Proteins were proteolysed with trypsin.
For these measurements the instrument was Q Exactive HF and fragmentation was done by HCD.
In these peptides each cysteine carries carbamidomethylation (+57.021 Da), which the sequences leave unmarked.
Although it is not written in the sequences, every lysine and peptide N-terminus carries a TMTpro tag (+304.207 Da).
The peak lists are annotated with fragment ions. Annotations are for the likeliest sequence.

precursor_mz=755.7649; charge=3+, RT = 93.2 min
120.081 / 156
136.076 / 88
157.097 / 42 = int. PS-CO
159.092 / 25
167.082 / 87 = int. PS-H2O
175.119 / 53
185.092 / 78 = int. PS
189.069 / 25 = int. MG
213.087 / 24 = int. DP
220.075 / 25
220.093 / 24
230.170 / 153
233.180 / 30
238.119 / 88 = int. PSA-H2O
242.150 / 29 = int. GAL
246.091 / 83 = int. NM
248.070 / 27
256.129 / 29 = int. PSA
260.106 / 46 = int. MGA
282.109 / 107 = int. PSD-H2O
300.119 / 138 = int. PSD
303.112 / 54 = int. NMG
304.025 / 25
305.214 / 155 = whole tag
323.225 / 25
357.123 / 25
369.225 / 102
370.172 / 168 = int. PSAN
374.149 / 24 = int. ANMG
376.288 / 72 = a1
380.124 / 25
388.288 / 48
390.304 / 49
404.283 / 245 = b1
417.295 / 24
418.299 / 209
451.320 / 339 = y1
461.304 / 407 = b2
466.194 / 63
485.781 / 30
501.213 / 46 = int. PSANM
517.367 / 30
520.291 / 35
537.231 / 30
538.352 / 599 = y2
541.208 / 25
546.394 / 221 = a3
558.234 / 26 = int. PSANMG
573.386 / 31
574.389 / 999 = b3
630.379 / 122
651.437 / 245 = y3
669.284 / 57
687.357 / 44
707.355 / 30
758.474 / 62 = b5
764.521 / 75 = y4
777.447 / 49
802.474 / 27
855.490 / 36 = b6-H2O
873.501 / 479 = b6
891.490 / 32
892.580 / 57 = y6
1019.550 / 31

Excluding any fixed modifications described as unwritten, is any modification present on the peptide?
No.

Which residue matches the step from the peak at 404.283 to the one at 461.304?
The match is glycine (G): gap 57.021, residue mass 57.021.

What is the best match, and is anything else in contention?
{"VGIPSDPSANMGALISK": "99%"}

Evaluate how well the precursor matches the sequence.
The theoretical m/z is 755.7638, which gives an error of +1.5 ppm.

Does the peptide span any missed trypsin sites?
No missed sites.

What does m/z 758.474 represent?
The peak at m/z 758.474 is the ion b5, which here means the first 5 residues (VGIPS), charge 1+.